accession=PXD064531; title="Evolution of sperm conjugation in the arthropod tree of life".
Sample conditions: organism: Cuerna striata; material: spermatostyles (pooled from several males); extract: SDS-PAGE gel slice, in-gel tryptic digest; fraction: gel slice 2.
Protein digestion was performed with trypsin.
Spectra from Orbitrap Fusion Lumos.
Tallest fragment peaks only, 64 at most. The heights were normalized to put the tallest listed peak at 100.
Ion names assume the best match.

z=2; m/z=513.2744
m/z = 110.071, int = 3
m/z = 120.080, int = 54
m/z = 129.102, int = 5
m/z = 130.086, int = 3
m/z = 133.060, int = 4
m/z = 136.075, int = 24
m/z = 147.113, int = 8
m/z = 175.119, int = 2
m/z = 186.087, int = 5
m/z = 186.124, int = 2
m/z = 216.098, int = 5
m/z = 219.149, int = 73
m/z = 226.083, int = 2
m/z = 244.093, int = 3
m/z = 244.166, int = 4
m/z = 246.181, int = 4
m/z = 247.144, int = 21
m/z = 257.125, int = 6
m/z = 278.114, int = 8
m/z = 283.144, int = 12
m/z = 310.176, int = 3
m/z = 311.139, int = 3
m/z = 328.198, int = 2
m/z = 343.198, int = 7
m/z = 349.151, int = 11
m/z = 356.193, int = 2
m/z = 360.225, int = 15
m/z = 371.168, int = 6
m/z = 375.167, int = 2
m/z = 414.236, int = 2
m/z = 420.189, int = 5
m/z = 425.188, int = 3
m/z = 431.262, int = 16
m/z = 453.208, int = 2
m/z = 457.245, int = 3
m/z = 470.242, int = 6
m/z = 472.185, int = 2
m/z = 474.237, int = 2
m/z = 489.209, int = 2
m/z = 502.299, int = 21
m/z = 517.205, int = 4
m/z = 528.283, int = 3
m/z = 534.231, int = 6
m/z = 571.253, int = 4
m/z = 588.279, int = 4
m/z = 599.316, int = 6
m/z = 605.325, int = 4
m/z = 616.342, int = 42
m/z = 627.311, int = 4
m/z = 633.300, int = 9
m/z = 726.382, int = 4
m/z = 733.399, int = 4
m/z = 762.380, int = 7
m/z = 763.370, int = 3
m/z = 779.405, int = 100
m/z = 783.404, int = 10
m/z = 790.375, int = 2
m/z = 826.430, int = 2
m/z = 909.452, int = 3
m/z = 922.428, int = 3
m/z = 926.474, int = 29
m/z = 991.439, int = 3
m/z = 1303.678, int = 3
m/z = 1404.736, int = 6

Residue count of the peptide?
9 residues.

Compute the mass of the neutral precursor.
Neutral mass: 1024.534 Da; formula: (m/z − 1.00728) × 2.

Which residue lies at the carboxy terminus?
The residue is lysine (K).

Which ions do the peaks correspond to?
120.080 -> F immonium; 129.102 -> y1-H2O; 130.086 -> y1-NH3; 136.075 -> Y immonium; 147.113 -> y1; 186.087 -> int NA; 219.149 -> a2; 246.181 -> y2; 247.144 -> b2; 257.125 -> int NAA; 278.114 -> int YN; 283.144 -> int FY-CO; 311.139 -> int FY; 343.198 -> y3-NH3; 349.151 -> int YNA; 356.193 -> int AANV; 360.225 -> y3; 371.168 -> int NAAN; 414.236 -> y4-NH3; 420.189 -> int YNAA; 431.262 -> y4; 502.299 -> y5; 599.316 -> y6-NH3; 616.342 -> y6; 762.380 -> y7-NH3; 779.405 -> y7; 909.452 -> y8-NH3; 926.474 -> y8

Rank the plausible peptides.
VFYNAANVK (confident)
Looks chimeric with: NEGPTAFYK/2 at m/z 513.75, with 244.093 -> b2; 310.176 -> y2; 457.245 -> y3; 528.283 -> y4; 726.382 -> y6; 783.404 -> y7